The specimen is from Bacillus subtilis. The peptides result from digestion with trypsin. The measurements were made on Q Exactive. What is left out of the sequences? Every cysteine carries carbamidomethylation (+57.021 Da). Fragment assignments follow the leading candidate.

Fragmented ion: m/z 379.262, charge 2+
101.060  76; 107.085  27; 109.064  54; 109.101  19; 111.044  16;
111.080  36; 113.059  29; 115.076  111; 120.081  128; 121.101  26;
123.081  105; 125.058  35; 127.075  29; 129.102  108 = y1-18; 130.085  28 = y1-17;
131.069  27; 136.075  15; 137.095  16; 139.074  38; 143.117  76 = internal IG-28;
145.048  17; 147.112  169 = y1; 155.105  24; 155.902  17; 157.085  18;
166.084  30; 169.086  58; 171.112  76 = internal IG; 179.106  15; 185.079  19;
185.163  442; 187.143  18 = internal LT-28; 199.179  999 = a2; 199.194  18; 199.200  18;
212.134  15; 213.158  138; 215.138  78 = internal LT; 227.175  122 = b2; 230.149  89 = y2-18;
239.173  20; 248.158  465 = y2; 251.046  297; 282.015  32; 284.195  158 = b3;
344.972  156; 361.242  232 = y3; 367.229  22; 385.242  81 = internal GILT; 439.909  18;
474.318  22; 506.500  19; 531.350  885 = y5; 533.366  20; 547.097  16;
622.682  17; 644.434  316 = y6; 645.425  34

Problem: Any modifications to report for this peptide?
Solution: No.

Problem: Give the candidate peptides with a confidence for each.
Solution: LIGILTK [high, 98%]

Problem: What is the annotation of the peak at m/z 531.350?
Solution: The ion y5 accounts for m/z 531.350: the last 5 residues (GILTK), charge 1+.

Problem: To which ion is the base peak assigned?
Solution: The ion at m/z 199.179 is a2, corresponding to the first 2 residues (LI), charge 1+, minus CO.

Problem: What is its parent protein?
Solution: Acetoin utilization protein AcuB (acuB, P39066), residues 114 to 120.